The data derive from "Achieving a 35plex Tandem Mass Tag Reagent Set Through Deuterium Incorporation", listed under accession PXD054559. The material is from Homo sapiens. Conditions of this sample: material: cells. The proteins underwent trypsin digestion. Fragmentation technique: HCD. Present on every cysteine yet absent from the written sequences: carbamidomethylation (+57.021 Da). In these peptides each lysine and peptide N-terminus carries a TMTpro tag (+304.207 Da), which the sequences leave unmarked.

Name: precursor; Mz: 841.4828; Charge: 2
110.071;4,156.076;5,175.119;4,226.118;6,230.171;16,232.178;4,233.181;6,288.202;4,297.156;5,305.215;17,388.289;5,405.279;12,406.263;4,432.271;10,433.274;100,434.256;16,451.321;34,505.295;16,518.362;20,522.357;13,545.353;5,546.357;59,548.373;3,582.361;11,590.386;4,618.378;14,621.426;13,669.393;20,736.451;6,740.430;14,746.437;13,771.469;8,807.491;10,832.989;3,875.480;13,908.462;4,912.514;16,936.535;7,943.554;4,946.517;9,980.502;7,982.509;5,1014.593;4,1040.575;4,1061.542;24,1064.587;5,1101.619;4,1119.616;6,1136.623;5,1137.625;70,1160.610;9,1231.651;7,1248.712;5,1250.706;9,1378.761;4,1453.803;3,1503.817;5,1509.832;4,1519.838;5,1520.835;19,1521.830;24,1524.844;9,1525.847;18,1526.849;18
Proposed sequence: EALQEADVAK (0.99)
PTMs: only the fixed ones; Chemical formula: C61[13C]14H126N14[15N]4O24; Monoisotopic mass: 1680.9543 Da; Share of listed intensity explained: 29%; Backbone bonds with an ion: 9 of 9; Protein: Disks large homolog 5 (DLG5, Q8TDM6); Residues: 511-520; Observed mass: 1680.951 Da; Order not shown by the fragments: none
Peak identities:
- y1 +K, 451.32
- y2 +A, 522.36
- y3 +V, 621.43
- y4 +D, 736.45
- y5 +A, 807.49
- y6 +E, 936.54
- y7 +Q, 1064.59
- y9 +AL, 1248.71
- b1 +E, 434.26
- b2 +A, 505.30
- b3 +L, 618.38
- b4 +Q, 746.44
- b5 +E, 875.48
- b6 +A, 946.52
- b7 +D, 1061.54
- b8 +V, 1160.61
- b9 +A, 1231.65
- a1, 406.26
- a3, 590.39
- whole tag, 305.22